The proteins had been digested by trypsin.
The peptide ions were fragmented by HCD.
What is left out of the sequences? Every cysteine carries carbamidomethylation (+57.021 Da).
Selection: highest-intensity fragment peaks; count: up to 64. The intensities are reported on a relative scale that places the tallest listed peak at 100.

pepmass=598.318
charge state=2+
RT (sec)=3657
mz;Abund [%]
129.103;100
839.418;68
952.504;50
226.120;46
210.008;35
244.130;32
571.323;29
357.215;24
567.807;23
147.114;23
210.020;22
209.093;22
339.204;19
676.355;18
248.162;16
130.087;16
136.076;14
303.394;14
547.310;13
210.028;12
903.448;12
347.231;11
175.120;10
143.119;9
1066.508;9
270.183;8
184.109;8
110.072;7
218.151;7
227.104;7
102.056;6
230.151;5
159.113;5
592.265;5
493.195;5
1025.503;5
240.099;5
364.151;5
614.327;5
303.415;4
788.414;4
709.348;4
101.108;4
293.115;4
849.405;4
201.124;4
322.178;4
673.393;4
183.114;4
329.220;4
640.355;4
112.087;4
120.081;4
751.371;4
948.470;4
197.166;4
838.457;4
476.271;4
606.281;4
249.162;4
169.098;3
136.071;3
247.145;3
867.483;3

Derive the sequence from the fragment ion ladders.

The precursor ion at m/z 598.318 carries charge 2+, so its neutral mass is 1194.621 Da.

The y-ion series, read from the C-terminus, with a start of 19.018 (water plus a proton):
y1 147.114: +128.096 = K
y2 248.162: +101.048 = T
y3 347.231: +99.069 = V
y4 476.271: +129.040 = E
y5 547.310: +71.039 = A
y6 676.355: +129.045 = E
y7 839.418: +163.063 = Y
y8 952.504: +113.086 = L/I
Last y ion to MH+: 243.12 = perhaps D + K, or R + S (order unknown)

b series | from N-terminus | start H+ (1.007):
b2 244.130: +243.123 = perhaps D + K, or R + S (order unknown)
b3 357.215: +113.085 = L/I
b ion 849.405: +492.190 = a gap that this step does not resolve
b ion 948.470: +99.065 = V
From the final b ion to the full peptide (MH+, water subtracted): 229.15 = perhaps K + T (order unknown)

These singly charged ions give only part of the sequence: [243.123 Da]LYEAEVTK. Any L could be I.

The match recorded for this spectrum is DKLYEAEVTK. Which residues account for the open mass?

DK accounts for the 243.123 gap (calc. 243.122).
Whole peptide: calculated 1194.613 Da, measured 1194.621.

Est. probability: 99%
What each peak is: 147.114 (y1), 248.162 (y2), 347.231 (y3), 476.271 (y4), 547.310 (y5), 676.355 (y6), 839.418 (y7), 952.504 (y8), 244.130 (b2), 357.215 (b3), 849.405 (b7), 948.470 (b8), 129.103 (y1-H2O), 130.087 (y1-NH3), 230.151 (y2-H2O), 226.120 (b2-H2O), 227.104 (b2-NH3), 339.204 (b3-H2O), 329.220 (a3), 183.114 (int. VT-H2O), 201.124 (int. VT), 293.115 (int. YE), 364.151 (int. YEA), 493.195 (int. YEAE), 101.108 (imm(K)), 102.056 (imm(E)), 136.076 (imm(Y))